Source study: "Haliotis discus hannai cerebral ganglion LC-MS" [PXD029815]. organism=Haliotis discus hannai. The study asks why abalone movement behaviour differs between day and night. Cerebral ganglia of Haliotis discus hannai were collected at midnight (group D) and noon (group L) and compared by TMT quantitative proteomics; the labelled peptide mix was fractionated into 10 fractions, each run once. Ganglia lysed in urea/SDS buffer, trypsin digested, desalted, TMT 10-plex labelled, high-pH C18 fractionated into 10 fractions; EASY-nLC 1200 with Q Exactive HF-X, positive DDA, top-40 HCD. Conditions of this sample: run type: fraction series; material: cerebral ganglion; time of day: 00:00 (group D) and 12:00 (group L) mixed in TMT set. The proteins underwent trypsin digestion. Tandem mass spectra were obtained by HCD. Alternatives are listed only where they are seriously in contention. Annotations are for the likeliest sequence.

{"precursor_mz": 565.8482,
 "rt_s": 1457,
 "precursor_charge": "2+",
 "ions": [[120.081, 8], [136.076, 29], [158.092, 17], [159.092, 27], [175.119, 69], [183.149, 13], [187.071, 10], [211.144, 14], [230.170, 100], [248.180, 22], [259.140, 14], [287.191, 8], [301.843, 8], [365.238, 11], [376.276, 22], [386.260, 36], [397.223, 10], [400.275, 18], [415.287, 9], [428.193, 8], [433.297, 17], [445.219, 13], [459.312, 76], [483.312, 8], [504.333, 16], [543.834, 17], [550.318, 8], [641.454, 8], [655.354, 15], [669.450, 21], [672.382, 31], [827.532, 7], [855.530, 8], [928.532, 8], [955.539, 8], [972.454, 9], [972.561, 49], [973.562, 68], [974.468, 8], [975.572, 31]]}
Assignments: y1-NH3 (158.09) | imm. W (159.09) | y1 (175.12) | cleaved tag (230.17) | y2-NH3 (259.14) | int(PLW) (397.22) | y3-NH3 (445.22) | b2 (459.31) | a4 (641.45) | y5-NH3 (655.35) | b4 (669.45) | y5 (672.38) | a5 (827.53) | b5 (855.53)
Likeliest peptide: TK(+229.16)PLWTR, fairly high, 95%
Modified residues: a TMT 6/10/11-plex tag on K2
Monoisotopic mass: 1129.6811 Da
Share of listed intensity explained: 47%
Cleavages seen: 4 of 6
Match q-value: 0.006
Measured neutral mass: 1129.682 Da